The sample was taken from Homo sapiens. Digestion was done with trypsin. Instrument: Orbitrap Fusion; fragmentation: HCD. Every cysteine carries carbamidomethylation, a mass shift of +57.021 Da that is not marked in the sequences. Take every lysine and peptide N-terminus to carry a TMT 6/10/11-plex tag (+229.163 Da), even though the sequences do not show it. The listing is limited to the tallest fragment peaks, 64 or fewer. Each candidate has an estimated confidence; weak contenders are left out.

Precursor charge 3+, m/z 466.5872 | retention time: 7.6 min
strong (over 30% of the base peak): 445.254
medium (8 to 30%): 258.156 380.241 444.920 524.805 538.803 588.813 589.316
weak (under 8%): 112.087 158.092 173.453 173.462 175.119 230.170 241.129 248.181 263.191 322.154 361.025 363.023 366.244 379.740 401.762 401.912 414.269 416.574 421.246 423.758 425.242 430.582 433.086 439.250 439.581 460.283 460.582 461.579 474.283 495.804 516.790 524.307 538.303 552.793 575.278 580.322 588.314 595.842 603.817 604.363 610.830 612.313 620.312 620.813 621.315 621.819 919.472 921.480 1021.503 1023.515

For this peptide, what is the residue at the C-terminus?
R = arginine.

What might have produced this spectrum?
GKDSTEM(+15.99)R, probability 0.98

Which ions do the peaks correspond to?
112.087 Imm-R-NH3; 158.092 y1-NH3; 175.119 y1; 230.170 cleaved tag; 258.156 y2-CH4SO; 322.154 y2; 380.241 b3++; 423.758 b4++; 445.254 parent-CH4SO+++; 460.582 parent-H2O+++; 474.283 b5++; 538.803 b6++; 575.278 y5-CH4SO

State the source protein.
Importin subunit alpha-1 (KPNA2, P52292), residues 21 to 28.